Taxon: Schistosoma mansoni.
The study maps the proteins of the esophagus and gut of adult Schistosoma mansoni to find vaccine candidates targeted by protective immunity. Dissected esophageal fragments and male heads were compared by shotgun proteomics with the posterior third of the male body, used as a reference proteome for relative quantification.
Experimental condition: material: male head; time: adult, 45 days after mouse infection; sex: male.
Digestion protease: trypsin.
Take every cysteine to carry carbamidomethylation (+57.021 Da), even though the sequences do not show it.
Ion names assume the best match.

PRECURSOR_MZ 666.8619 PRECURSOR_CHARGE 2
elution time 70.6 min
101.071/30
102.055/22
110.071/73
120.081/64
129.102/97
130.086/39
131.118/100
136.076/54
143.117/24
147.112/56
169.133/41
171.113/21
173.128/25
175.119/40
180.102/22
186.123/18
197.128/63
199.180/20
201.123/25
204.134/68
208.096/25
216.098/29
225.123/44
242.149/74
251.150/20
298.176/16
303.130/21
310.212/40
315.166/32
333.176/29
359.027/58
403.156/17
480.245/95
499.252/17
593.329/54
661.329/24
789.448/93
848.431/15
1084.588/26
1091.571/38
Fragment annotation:
y1	147.112
y2	204.134
y3	333.176
y4	480.245
y5	593.329
y7	789.448
y10	1091.571
b2	242.149
y1-H2O	129.102
y1-NH3	130.086
y2-H2O	186.123
y3-H2O	315.166
b2-NH3	225.123
PV-CO internal	169.133
PV internal	197.128
QS internal	216.098
TPV internal	298.176
SNT internal	303.130
PVI internal	310.212
Q immonium	101.071
E immonium	102.055
F immonium	120.081
Candidate peptides: {"IQSNTPVIFEGK": "99%"}
Modifications: none
Molecular formula: C60H97N15O19
Theoretical neutral mass: 1331.7085 Da
Matched intensity: 64%
Backbone bonds with an ion: 7 of 11
Precursor neutral mass: 1331.709 Da
Order not fixed by the main ion series: I1-Q2, S3-T5, P6-V7